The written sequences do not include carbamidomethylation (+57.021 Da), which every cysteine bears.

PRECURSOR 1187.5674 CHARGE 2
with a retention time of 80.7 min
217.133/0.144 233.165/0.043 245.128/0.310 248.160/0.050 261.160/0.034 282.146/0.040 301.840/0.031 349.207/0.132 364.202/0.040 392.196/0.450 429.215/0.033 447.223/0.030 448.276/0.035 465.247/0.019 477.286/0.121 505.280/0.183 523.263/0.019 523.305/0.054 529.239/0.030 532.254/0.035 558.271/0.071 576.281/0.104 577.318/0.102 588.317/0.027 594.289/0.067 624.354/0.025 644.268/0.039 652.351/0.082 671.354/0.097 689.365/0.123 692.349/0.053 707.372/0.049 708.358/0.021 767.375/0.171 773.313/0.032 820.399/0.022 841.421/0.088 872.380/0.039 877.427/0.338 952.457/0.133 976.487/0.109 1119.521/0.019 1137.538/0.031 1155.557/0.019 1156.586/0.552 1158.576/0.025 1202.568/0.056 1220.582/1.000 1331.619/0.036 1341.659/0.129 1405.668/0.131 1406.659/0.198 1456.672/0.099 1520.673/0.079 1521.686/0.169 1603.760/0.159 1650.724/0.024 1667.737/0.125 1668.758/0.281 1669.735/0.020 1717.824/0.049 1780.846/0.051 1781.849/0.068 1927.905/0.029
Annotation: [(248.160, "y2 +TK"), (349.207, "y3 +T"), (448.276, "y4 +V"), (577.318, "y5 +E"), (692.349, "y6 +D"), (820.399, "y7 +Q"), (877.427, "y8 +G"), (976.487, "y9 +V"), (1220.582, "y11 +PM(+15.99)"), (1405.668, "y13 +GQ"), (1520.673, "y14 +D"), (1667.737, "y15 +F"), (1780.846, "y16 +I"), (1927.905, "y17 +F"), (447.223, "b4"), (594.289, "b5 +F"), (707.372, "b6 +I"), (1156.586, "y11-64"), (1202.568, "y11-18"), (1331.619, "y12-17"), (1341.659, "y13-64"), (1603.760, "y15-64"), (1650.724, "y15-17"), (282.146, "b3-18"), (429.215, "b4-18"), (576.281, "b5-18"), (689.365, "b6-18"), (1137.538, "b10-17"), (217.133, "int(PF-28)"), (233.165, "int(FI-28)"), (245.128, "int(PF)"), (261.160, "int(FI)"), (392.196, "int(PFF)"), (505.280, "int(PFFI)"), (529.239, "int(PM(+15.99)VGQ)"), (644.268, "int(PM(+15.99)VGQD)"), (652.351, "int(PFFIF)"), (767.375, "int(PFFIFD)"), (1781.849, "y16 13C")]
Best hit: TTPFFIFDGQPM(+15.99)VGQDEVTTK - confident
Share of listed intensity explained: 75% | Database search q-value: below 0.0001 | Taxon: Sordaria macrospora | Neutral mass: 2373.120 Da

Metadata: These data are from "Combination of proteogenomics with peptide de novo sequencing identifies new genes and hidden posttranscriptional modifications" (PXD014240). Source organism: Sordaria macrospora. Sample details: strain: R19027 (wild type); genotype: wild type; genome: PRJNA391581; material: mycelium; time: 7 days; medium: BMM liquid medium; method: trypsin digestion, pH 8. Protease used: trypsin.